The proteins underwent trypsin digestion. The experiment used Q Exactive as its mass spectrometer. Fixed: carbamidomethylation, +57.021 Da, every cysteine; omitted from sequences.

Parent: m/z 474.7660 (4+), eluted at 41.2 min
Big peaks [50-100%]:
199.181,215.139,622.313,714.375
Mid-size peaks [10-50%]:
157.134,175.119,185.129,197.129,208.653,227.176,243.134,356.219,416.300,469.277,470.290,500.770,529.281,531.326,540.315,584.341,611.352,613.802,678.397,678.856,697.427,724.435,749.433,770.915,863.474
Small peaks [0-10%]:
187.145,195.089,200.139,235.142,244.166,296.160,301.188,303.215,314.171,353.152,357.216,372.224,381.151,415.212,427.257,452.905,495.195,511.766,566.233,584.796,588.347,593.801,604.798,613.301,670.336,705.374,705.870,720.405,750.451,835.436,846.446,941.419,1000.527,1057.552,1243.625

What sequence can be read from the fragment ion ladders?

For precursor m/z 474.7660 and charge 4+: neutral mass 1895.035 Da.

Beginning at water plus a proton (19.018), read the y ions from the C-terminus:
y1 175.119: +156.101 = R
y2 303.215: +128.096 = K
y3 416.300: +113.085 = L/I
y4 531.326: +115.026 = D
y5 678.397: +147.071 = F
y6 749.433: +71.036 = A
y7 863.474: +114.041 = N
y8 1000.527: +137.053 = H
y9 1057.552: +57.025 = G
y ion 1243.625: +186.073 = a gap that could be W, or A + D, or E + G
Delta (MH+ - last y): 652.42 = unidentified residues

b series, reading in from the N-terminus, initial value a proton (1.007):
b2 227.176: +226.169 = tentatively L/I + L/I
b3 356.219: +129.043 = E

Given the precursor mass, the b ion at 356.219 and the y ion at 1243.625 break bonds that are 297.21 apart: unidentified residues

Combined: [gap 226.169]E[gap 297.21][gap 186.073]GHNAFDLKR. These steps give only the mass of each gap. I and L are not distinguished.

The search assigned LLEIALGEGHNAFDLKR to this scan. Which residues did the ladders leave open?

LL weighs 226.168, for the gap of 226.169.
IAL weighs 297.205, for the gap of 297.21.
GE weighs 186.064, for the gap of 186.073.
Calculated mass 1895.026 Da; observed 1895.035 Da.

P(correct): 99%
Assignments: y1 at 175.119, y2 at 303.215, y3 at 416.300, y3(2+) at 208.653, y4 at 531.326, y5 at 678.397, y6 at 749.433, y7 at 863.474, y8 at 1000.527, y8(2+) at 500.770, y9 at 1057.552, y9(2+) at 529.281, y10(2+) at 593.801, y11 at 1243.625, y11(2+) at 622.313, y11(3+) at 415.212, y12(2+) at 678.856, y12(3+) at 452.905, y13(2+) at 714.375, y14(2+) at 770.915, y15(2+) at 835.436, b2 at 227.176, b3 at 356.219, y3-NH3(2+) at 200.139, y7-NH3 at 846.446, y10-H2O(2+) at 584.796, y11-NH3(2+) at 613.802, y12-NH3(2+) at 670.336, y13-H2O(2+) at 705.374, a2 at 199.181, internal IA-CO at 157.134, internal IA at 185.129, internal GH at 195.089, internal LE-CO at 215.139, internal LE at 243.134, internal EIA-H2O at 296.160, internal EIA at 314.171, internal DLK at 357.216, internal GEGH at 381.151, internal LEIA at 427.257, y13-H2O(2+)+i at 705.870